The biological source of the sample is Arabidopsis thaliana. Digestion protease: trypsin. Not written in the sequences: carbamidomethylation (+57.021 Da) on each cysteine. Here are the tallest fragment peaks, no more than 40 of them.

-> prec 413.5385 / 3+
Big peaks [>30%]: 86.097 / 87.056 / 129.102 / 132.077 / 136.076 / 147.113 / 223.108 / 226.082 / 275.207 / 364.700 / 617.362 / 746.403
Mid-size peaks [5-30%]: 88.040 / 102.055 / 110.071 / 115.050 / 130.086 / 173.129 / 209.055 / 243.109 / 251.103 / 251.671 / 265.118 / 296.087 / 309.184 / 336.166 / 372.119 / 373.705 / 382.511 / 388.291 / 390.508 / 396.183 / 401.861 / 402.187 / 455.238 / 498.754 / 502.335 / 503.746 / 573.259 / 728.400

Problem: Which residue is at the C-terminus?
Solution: K (lysine).

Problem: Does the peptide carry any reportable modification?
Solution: No.

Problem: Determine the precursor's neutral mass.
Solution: Take the m/z, subtract 1.00728, multiply what remains by 3, and you get 1237.594 Da.

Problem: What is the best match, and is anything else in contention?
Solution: NQSYEDNIKK
Estimated probability: 0.99
Alternative assignments: none in contention

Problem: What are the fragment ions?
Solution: imm(L/I) (86.097) | a_1 (87.056) | imm(D) (88.040) | imm(E) (102.055) | y_1-H2O (129.102) | y_1-NH3 (130.086) | imm(Y) (136.076) | y_1 (147.113) | internal SY-CO (223.108) | b_2-NH3 (226.082) | b_2 (243.109) | internal SY (251.103) | y_4²⁺ (251.671) | y_2 (275.207) | y_5²⁺ (309.184) | y_6-H2O²⁺ (364.700) | y_6²⁺ (373.705) | y_3 (388.291) | y_7²⁺ (455.238) | y_8²⁺ (498.754) | y_4 (502.335) | y_5 (617.362) | y_6-H2O (728.400) | y_6 (746.403)

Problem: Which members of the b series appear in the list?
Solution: b2.

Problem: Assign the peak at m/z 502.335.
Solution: m/z 502.335 is identified as y_4, representing the last 4 residues (NIKK), charge 1+.

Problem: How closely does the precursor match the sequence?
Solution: Computed m/z 413.5386, giving -0.2 ppm error.